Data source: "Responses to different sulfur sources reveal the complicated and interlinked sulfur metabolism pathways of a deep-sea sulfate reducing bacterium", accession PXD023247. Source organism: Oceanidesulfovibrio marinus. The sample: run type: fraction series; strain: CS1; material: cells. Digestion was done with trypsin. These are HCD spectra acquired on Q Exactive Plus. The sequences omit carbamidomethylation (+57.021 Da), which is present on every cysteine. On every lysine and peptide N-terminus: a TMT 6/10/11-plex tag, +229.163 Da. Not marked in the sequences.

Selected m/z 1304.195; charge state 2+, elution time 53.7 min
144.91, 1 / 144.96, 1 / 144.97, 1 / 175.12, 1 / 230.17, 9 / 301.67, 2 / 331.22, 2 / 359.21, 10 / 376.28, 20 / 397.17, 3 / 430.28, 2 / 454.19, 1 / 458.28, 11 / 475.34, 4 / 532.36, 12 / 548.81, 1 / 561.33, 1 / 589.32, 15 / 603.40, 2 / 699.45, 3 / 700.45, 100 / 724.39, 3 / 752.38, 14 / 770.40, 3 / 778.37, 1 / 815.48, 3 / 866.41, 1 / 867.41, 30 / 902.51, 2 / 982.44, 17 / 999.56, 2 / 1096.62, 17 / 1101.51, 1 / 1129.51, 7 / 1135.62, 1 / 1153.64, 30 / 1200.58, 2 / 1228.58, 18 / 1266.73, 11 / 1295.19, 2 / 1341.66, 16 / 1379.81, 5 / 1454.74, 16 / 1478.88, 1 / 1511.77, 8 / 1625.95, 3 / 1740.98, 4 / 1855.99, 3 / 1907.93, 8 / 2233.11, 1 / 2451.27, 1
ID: EVMYN(deam)DFVIIGPPSDPAGVK [high, 99%]
PTMs: deamidation on N5
Molecular formula: C114[13C]8H189N23[15N]2O35S
Theoretical neutral mass: 2606.3708 Da
Explained intensity: 96%
Organism: Oceanidesulfovibrio marinus
Measured neutral mass: 2606.375 Da
Stretches of unproven order: none
What each peak is: [(230.17, "whole tag"), (331.22, "a_1"), (359.21, "b_1"), (376.28, "y_1"), (397.17, "internal PPSD"), (430.28, "a_2"), (458.28, "b_2"), (475.34, "y_2"), (532.36, "y_3"), (561.33, "a_3"), (589.32, "b_3"), (603.40, "y_4"), (700.45, "y_5"), (724.39, "a_4"), (752.38, "b_4"), (815.48, "y_6"), (867.41, "b_5"), (902.51, "y_7"), (982.44, "b_6"), (999.56, "y_8"), (1096.62, "y_9"), (1101.51, "a_7"), (1129.51, "b_7"), (1135.62, "y_10-H2O"), (1153.64, "y_10"), (1200.58, "a_8"), (1228.58, "b_8"), (1266.73, "y_11"), (1295.19, "prec-H2O^2+"), (1341.66, "b_9"), (1379.81, "y_12"), (1454.74, "b_10"), (1478.88, "y_13"), (1511.77, "b_11"), (1625.95, "y_14"), (1740.98, "y_15"), (1855.99, "y_16"), (1907.93, "b_15")]